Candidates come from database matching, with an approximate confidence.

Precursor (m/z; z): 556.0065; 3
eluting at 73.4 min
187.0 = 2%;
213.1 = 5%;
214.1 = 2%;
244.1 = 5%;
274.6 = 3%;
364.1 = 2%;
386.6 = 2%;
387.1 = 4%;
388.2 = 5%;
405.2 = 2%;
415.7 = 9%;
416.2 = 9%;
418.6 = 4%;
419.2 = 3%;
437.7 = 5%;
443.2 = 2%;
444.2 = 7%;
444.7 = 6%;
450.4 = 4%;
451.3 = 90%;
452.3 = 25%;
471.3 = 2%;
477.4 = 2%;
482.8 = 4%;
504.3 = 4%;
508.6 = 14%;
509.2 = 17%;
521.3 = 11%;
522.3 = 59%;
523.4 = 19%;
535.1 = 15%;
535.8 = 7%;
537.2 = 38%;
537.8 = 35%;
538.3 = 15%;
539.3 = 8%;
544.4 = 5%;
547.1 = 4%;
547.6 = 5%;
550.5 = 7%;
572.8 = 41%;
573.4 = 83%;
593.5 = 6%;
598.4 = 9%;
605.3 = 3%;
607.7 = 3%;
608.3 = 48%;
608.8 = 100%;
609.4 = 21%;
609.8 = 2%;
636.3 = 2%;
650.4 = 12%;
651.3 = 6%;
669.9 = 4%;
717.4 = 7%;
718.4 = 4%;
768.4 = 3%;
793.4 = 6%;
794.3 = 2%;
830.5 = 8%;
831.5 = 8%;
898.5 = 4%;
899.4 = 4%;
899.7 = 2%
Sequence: [TMTpro]-AVELLGEGAAK[TMTpro] [0.99]
Mods: a TMTpro tag on the N-terminus and a TMTpro tag on K11
Calculated mass: 1664.9958 Da
Precursor error: +1.1 ppm
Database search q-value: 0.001
Source protein: 2,3,4,5-tetrahydropyridine-2,6-dicarboxylate N-succinyltransferase (dapD, A0A291Q5Z2)
Taxon: Streptomyces formicae
Precursor neutral mass: 1664.998 Da
Residues the ladder does not order: A1-L4, G6-E7
Ions assigned: 416.2 (b5²⁺), 451.3 (y1), 452.3 (y1 M+1), 504.3 (y2-H2O), 509.2 (b7²⁺), 522.3 (y2), 523.4 (y2 M+1), 537.2 (b8²⁺), 572.8 (b9²⁺), 593.5 (y3), 608.3 (b10²⁺), 650.4 (y4), 651.3 (y4 M+1), 717.4 (b4), 718.4 (b4 M+1), 830.5 (b5)

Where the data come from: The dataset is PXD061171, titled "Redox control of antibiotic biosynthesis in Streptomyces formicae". Sample species: Streptomyces formicae. The digestion used trypsin. The measurements used Orbitrap Eclipse as the mass spectrometer and CID for fragmentation. Fragments were measured at unit resolution, so match them within 0.5 m/z.